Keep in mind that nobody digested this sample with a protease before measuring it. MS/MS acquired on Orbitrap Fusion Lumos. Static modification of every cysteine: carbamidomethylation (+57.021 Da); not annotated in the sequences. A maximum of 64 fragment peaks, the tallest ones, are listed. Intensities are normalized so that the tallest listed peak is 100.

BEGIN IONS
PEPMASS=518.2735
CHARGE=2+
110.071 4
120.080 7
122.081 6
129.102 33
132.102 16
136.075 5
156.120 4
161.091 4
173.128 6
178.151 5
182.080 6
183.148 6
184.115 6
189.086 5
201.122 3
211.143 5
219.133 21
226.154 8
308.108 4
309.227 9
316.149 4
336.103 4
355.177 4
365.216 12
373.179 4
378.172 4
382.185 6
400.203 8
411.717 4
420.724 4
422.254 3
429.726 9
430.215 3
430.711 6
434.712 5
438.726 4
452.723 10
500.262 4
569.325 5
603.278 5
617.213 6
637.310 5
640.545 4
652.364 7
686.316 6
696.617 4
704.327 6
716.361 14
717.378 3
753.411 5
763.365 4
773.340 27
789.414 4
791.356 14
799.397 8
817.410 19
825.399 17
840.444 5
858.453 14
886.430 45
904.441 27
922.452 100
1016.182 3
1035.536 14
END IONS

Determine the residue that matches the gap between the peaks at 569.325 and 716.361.
The spacing of 147.036 matches methionine (M) with oxidation, whose residue mass is 147.035.

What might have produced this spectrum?
LPKTEM[Oxidation]TSL, probability 0.99

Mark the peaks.
132.102	y(1)
219.133	y(2)
825.399	y(7)
922.452	y(8)
211.143	b(2)
569.325	b(5)
716.361	b(6)
817.410	b(7)
904.441	b(8)
452.723	b(8)(2+)
201.122	y(2)-H2O
858.453	y(8)-CH4SO
652.364	b(6)-CH4SO
753.411	b(7)-CH4SO
799.397	b(7)-H2O
400.203	b(7)-H2O(2+)
840.444	b(8)-CH4SO
886.430	b(8)-H2O
183.148	a(2)
789.414	a(7)
1035.536	parent
161.091	internal TS-CO
189.086	internal TS
226.154	internal PK
603.278	internal PKTEM[Oxidation]
704.327	internal PKTEM[Oxidation]T

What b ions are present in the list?
b2, b5, b6, b7 and b8.

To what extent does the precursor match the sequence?
The calculated m/z is 518.2732, so the error is +0.6 ppm.

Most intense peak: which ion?
That's y(8) at m/z 922.452, in other words the last 8 residues (PKTEMTSL), charge 1+.